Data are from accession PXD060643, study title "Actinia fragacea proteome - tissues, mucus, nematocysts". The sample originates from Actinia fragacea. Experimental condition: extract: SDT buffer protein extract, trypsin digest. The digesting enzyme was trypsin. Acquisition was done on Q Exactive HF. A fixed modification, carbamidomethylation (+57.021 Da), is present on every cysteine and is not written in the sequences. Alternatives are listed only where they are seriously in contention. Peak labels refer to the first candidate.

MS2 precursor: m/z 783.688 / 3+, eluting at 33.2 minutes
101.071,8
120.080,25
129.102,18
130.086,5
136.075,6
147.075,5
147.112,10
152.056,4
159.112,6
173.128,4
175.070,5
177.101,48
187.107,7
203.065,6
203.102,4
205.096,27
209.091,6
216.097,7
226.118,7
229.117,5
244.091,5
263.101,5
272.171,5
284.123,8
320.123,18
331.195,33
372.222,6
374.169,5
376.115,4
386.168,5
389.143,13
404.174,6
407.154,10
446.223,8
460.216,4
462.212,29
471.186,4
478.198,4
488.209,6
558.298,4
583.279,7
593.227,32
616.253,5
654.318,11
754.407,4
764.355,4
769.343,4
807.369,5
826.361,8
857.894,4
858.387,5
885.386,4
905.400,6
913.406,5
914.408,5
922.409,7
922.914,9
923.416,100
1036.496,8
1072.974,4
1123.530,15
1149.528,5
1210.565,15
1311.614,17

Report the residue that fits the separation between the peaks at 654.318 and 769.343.
The interval measures 115.025 and matches aspartate (D), residue mass 115.027.

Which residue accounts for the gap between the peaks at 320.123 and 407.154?
Observed difference: 87.031. Matching residue: serine (S). Residue mass: 87.032.

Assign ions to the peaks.
923.42 [y9], 177.10 [a2], 331.20 [y3], 593.23 [int. PGDAHD], 462.21 [y9^2], 205.10 [b2], 120.08 [immonium F], 320.12 [b3], 129.10 [y1-H2O], 1311.61 [y13], 1210.57 [y12], 1123.53 [y11], 389.14 [b4-H2O], 654.32 [y6], 407.15 [b4], 147.11 [y1], 922.91 [y18^2+i], 1036.50 [y10], 101.07 [immonium Q], 826.36 [y8], 446.22 [y4], 583.28 [y5], 922.41 [y18^2], 216.10 [int. SQ], 187.11 [int. SV], 488.21 [b5-H2O], 203.07 [int. DS], 404.17 [int. TSSQ], 905.40 [y9-H2O], 159.11 [int. SV-CO], 147.08 [int. SS-CO], 130.09 [y1-NH3], 807.37 [y16^2], 229.12 [int. VE], 913.41 [y18-H2O^2], 263.10 [int. FD], 175.07 [int. SS], 244.09 [int. GDA], 769.34 [y7], 1072.97 [y21^2], 857.89 [y17^2]

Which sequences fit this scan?
#1 GFDSVETSSQTSSLPGDAHDPSK (99%)

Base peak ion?
m/z 923.416 is due to y9, that is, the last 9 residues (PGDAHDPSK), charge 1+.

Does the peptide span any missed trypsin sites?
Zero missed sites.